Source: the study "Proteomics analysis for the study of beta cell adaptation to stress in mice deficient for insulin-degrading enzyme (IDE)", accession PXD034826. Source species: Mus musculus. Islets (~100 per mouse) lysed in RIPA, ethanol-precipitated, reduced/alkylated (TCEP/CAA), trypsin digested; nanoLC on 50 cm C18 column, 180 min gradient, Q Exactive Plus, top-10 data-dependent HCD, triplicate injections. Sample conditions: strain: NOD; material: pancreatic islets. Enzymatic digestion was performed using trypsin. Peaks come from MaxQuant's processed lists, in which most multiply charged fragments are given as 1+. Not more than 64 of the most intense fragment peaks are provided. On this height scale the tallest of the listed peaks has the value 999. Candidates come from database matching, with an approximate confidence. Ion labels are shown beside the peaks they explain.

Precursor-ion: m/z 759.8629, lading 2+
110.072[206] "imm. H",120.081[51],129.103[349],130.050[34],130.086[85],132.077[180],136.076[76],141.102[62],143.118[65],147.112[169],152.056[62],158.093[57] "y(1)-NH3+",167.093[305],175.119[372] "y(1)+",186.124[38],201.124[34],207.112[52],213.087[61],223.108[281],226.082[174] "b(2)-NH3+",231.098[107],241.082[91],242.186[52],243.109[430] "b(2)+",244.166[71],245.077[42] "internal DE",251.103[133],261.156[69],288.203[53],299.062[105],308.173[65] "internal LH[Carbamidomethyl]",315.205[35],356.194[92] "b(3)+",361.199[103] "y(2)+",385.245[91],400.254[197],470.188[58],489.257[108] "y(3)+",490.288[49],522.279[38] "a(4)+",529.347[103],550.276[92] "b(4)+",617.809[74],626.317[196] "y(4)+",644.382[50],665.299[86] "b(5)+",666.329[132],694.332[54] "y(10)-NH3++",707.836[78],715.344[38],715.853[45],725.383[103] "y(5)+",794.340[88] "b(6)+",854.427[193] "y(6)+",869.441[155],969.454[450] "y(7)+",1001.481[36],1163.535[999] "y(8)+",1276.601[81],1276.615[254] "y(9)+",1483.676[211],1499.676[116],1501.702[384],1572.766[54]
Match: NQLH[Carbamidomethyl]DEVHQWR
Assignment confidence: fairly confident
Modifications: carbamidomethylation on H4 | Chemical formula: C65H95N23O20 | Share of listed intensity explained: 48% | Protein match: Neuroendocrine convertase 2 (Pcsk2, P21661) | Organism: Mus musculus | Neutral mass: 1517.711 Da | Residues the ladder does not order: N1-Q2